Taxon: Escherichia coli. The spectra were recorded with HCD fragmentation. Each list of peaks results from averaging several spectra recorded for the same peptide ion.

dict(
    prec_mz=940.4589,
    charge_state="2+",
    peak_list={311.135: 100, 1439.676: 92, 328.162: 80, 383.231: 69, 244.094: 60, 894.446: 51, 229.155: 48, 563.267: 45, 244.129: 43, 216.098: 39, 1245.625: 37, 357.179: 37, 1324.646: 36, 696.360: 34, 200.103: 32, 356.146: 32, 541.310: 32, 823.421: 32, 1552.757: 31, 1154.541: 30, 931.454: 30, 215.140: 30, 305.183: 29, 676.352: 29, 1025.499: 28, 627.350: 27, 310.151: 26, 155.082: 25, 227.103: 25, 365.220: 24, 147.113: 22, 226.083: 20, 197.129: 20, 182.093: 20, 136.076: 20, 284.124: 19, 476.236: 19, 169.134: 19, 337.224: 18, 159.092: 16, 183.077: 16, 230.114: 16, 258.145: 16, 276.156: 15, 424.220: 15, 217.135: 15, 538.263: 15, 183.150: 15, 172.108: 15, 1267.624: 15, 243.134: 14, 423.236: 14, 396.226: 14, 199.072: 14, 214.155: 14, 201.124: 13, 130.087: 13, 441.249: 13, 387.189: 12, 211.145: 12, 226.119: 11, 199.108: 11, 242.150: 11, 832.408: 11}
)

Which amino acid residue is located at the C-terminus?
K, lysine.

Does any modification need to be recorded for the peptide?
Yes. To be listed: deamidation on N5.

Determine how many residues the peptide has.
Number of residues: 17.

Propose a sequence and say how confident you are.
QAQIN(+0.98)GLEMAFLSAEEK
P(correct): 99%

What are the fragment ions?
147.113 is y(1); 276.156 is y(2); 476.236 is y(4); 563.267 is y(5); 676.352 is y(6); 823.421 is y(7); 1025.499 is y(9); 1154.541 is y(10); 1267.624 is y(11); 1324.646 is y(12); 1439.676 is y(13); 1552.757 is y(14); 200.103 is b(2); 328.162 is b(3); 441.249 is b(4); 130.087 is y(1)-NH3; 258.145 is y(2)-H2O; 387.189 is y(3)-H2O; 182.093 is b(2)-H2O; 183.077 is b(2)-NH3; 310.151 is b(3)-H2O; 311.135 is b(3)-NH3; 423.236 is b(4)-H2O; 424.220 is b(4)-NH3; 538.263 is b(5)-H2O; 172.108 is a(2); 931.454 is prec-H2O++; 201.124 is int(LS); 214.155 is int(QI-CO); 215.140 is int(LE-CO); 242.150 is int(QI); 243.134 is int(LE); 357.179 is int(QIN(+0.98))